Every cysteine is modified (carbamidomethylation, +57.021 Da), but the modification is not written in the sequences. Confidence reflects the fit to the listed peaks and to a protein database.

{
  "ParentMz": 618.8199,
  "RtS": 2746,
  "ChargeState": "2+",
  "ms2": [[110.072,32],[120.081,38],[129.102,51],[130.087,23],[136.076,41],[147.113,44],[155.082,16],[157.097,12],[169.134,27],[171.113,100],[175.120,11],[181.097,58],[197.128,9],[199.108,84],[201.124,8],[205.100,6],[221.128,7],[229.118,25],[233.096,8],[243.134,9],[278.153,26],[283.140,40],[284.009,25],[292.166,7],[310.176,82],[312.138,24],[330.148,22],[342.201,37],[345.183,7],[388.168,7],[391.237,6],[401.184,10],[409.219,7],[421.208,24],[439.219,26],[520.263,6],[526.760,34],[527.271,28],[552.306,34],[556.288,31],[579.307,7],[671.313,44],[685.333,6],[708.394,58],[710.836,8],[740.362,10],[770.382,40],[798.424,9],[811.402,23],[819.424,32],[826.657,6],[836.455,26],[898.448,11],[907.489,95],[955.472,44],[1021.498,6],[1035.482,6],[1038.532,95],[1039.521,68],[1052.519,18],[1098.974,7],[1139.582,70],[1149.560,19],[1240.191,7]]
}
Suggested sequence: PTMAQGVLEYK
ID confidence: 50%
Also possible: PTMAQGVIEYK (prob. 50%)
Peak identities, taking the likeliest candidate:
129.10,y1-H2O
130.09,y1-NH3
136.08,immonium Y
147.11,y1
157.10,int GV
171.11,a2
181.10,b2-H2O
199.11,b2
205.10,int TM-CO
233.10,int TM
243.13,int LE
292.17,y2-H2O
310.18,y2
312.14,b3-H2O
330.15,b3
342.20,int VLE
388.17,int MAQG
401.18,b4
421.21,y3-H2O
439.22,y3
552.31,y4
685.33,b7
708.39,y6
798.42,b8
819.42,y7-NH3
836.46,y7
907.49,y8
1021.50,y9-NH3
1038.53,y9
1139.58,y10

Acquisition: The specimen is from Homo sapiens. Fragmentation | HCD.